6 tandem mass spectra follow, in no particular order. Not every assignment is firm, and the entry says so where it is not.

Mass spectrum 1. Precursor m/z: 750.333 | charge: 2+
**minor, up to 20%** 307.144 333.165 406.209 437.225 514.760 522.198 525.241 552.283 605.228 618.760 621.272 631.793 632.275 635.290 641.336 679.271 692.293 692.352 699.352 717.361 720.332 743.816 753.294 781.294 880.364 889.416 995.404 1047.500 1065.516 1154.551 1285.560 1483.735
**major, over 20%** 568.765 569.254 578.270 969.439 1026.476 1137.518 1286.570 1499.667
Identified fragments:
* 307.14 = y2 +C[Carbamidomethyl]K
* 406.21 = y3 +V
* 969.44 = y8
* 1026.48 = y9 +G
* 1285.56 = y11 +MQ
* 632.28 = b6
* 995.40 = b9 +D[Dehydrated]EH
* 1137.52 = y10-NH3
* 568.77 = y10-H2O++
* 569.25 = y10-NH3++
* 1499.67 = precursor
Proposed sequence: DVMQGTD[Dehydrated]EHVVC[Carbamidomethyl]K (45%) / DVMQGTDE[Dehydrated]HVVC[Carbamidomethyl]K (30%) / DVMQGT[Dehydrated]DEHVVC[Carbamidomethyl]K (15%)
Species: Homo sapiens

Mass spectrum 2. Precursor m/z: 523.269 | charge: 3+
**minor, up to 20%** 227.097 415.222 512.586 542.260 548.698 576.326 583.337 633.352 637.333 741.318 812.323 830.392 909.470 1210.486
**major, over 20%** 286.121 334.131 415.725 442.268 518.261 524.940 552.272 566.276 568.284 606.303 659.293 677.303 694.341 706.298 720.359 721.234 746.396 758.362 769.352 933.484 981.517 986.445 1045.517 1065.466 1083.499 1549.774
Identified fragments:
* 566.28 = y4
* 694.34 = y5 +Q
* 986.45 = y7 +EY
* 1083.50 = y8 +P
* 542.26 = y8++
* 606.30 = y9++ +K
* 720.36 = y11++ +DI
* 677.30 = y5-NH3
* 518.26 = internal KPEY
Proposed sequence: KDIKPEYQYMPR (99%)
Species: Homo sapiens

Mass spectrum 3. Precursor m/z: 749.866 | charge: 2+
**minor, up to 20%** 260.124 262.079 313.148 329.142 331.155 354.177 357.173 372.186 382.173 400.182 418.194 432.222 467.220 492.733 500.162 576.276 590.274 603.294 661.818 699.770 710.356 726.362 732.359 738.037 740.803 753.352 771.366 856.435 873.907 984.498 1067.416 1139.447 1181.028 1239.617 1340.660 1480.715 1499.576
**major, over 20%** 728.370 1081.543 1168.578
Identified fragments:
* 432.22 = y3 +QQ[Deamidated]R
* 728.37 = y6 +PQA
* 856.44 = y7 +Q
* 984.50 = y8 +Q
* 1081.54 = y9 +P
* 1168.58 = y10 +S
* 1239.62 = y11 +A
* 1340.66 = y12 +T
* 260.12 = b3 +SAT
* 418.19 = b5 +AS
* 771.37 = b8 +PQQ
* 576.28 = y10-NH3++
* 661.82 = y12-H2O++
* 313.15 = b4-H2O
* 400.18 = b5-H2O
* 753.35 = b8-H2O
* 354.18 = internal PQQ
Proposed sequence: SATASPQQPQAQQ[Deamidated]R (50%) / SATASPQQPQAQ[Deamidated]QR (50%)

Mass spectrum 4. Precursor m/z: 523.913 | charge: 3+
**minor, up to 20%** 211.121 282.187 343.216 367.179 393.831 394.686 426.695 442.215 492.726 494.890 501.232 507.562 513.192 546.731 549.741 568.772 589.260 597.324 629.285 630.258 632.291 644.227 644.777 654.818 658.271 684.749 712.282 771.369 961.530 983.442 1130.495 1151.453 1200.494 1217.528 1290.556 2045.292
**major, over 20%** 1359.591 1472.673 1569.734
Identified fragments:
* 632.29 = y5
* 1217.53 = y10
* 644.78 = y11++ +A
* 1359.59 = y12 +A
* 1472.67 = y13 +L
* 549.74 = b10++
* 771.37 = y6-NH3
* 983.44 = y8-NH3
* 1200.49 = y10-NH3
* 1569.73 = precursor
Proposed sequence: PLAAGC[Carbamidomethyl]PDRC[Carbamidomethyl]EPAR (90%)
Species: Homo sapiens

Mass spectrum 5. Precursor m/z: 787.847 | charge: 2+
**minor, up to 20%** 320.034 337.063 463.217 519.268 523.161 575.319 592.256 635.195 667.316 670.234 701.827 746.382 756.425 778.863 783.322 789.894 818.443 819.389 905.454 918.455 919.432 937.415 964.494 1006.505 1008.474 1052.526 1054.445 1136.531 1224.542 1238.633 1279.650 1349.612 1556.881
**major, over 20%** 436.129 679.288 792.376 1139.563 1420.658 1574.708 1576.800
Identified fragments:
* 463.22 = y5
* 592.26 = y6 +E
* 679.29 = y7 +S
* 792.38 = y8 +L
* 905.45 = y9 +L
* 1052.53 = y10 +F
* 1139.56 = y11 +S
* 1238.63 = y12 +V
* 337.06 = b2 +C[Cysteinyl]N
* 436.13 = b3 +V
* 523.16 = b4 +S
* 670.23 = b5 +F
* 783.32 = b6 +L
* 320.03 = b2-NH3
Proposed sequence: C[Cysteinyl]NVSFLLSEDGSGK (85%)
Species: Homo sapiens

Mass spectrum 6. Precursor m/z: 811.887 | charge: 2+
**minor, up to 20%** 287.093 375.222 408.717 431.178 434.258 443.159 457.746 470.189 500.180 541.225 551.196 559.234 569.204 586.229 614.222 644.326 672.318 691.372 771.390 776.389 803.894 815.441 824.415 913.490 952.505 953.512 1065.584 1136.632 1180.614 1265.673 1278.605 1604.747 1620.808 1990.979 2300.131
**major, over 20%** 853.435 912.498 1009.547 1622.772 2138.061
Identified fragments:
* 434.26 = y4
* 815.44 = y7 +PHF
* 912.50 = y8 +P
* 1009.55 = y9 +P
* 1180.61 = y11 +GN
* 443.16 = b4
* 500.18 = b5 +G
* 614.22 = b6 +N
* 1278.61 = y12-NH3
* 586.23 = a6
* 1622.77 = precursor
Proposed sequence: C[Pyro-carbamidomethyl]LADGNPPPHFSISK (35%)

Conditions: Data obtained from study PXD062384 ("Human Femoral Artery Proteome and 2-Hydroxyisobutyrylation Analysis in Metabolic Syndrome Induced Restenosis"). Species of origin: Homo sapiens. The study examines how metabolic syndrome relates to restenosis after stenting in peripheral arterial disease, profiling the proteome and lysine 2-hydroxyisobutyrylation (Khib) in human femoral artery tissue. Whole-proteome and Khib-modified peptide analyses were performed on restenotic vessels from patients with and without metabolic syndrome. Tissue ground in liquid nitrogen, lysed in Triton X-100 buffer with protease inhibitors, acetone precipitated, trypsin digested, reduced and alkylated, desalted on Strata X SPE; Khib peptide enrichment for the modification analysis; timsTOF Pro LC-MS/MS. Proteolysis was carried out with trypsin. The spectra were recorded on timsTOF Pro. These are deconvoluted peaks, so an ion of higher charge, the precursor included, can appear at its 1+ m/z.